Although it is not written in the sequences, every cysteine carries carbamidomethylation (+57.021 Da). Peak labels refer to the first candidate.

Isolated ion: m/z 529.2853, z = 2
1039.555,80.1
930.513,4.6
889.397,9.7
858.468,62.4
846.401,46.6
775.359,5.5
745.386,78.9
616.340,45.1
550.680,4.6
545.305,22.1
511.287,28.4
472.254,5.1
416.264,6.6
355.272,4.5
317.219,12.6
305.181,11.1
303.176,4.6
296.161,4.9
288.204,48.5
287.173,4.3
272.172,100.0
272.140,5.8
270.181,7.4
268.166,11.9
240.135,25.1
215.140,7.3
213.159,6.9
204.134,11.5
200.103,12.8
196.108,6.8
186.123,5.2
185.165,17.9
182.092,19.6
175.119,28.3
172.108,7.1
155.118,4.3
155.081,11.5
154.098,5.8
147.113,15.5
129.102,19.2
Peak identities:
y1 +R: 175.119
y2 +Q: 303.176
y3 +I: 416.264
y4 +E: 545.305
y5 +A: 616.340
y6 +E: 745.386
y7 +I: 858.468
b2 +QA: 200.103
b2-18: 182.092
b3-17: 296.161
a2: 172.108
Potential peptides: {"QAIEAEIQR": 0.99}
PTMs: none | Molecular formula: C44H76N14O16 | Precursor mass error: -0.3 ppm | Intensity explained: 36% | Observed mass: 1056.556 Da | Order taken from the database: Q1-A2

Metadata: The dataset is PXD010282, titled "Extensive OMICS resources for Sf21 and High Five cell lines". The study's record names Spodoptera frugiperda and Trichoplusia ni. The sample: strain: High Five; material: cells; extract: tryptic peptides, high pH reversed-phase prefractionated; method: MaxQuant Andromeda peak list, HCD FTMS. Protein cleavage by trypsin. Multiply charged fragments may be listed at their singly charged m/z, since the data were charge-deconvoluted.